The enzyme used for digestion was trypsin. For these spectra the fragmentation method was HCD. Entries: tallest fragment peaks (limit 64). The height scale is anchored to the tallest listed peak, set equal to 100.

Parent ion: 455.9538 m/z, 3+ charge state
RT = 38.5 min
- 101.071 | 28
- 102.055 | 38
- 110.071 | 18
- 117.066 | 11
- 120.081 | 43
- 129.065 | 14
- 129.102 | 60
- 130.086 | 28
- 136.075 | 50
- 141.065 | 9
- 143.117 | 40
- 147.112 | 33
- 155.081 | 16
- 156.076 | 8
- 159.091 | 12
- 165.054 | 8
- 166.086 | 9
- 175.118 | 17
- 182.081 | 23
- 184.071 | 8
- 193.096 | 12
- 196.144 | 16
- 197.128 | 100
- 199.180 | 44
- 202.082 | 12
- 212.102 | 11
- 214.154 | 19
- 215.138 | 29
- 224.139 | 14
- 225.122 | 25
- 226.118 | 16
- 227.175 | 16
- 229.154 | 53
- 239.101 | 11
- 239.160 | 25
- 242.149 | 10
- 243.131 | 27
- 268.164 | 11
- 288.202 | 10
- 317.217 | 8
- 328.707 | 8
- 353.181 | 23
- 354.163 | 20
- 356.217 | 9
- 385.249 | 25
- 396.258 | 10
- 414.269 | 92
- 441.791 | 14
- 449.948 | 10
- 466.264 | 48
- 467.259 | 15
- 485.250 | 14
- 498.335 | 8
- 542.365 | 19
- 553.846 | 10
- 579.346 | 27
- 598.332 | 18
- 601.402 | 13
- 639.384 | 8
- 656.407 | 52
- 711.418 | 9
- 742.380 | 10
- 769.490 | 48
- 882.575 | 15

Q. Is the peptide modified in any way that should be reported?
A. No modification to report.

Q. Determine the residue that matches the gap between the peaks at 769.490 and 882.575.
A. Delta = 113.085; match: leucine or isoleucine (L/I) (residue mass 113.084).

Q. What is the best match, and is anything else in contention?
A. QLELILNKPGLK - 99%

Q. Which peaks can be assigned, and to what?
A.
a1 101.071
E immonium 102.055
y1-H2O 129.102
y1-NH3 130.086
y1 147.112
internal PG 155.081
internal LI-CO 199.180
a2 214.154
internal LE-CO 215.138
b2-H2O 224.139
b2-NH3 225.122
internal LI 227.175
b2 242.149
internal LE 243.131
internal PGL 268.164
y3 317.217
y6++ 328.707
b3-H2O 353.181
b3-NH3 354.163
internal LEL 356.217
y7++ 385.249
y4-H2O 396.258
y4 414.269
y8++ 441.791
prec-H2O+++ 449.948
b4-H2O 466.264
y9++ 498.335
y5 542.365
y10-H2O++ 553.846
b5-H2O 579.346
y6-NH3 639.384
y6 656.407
y7 769.490
y8 882.575

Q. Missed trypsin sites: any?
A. No, none.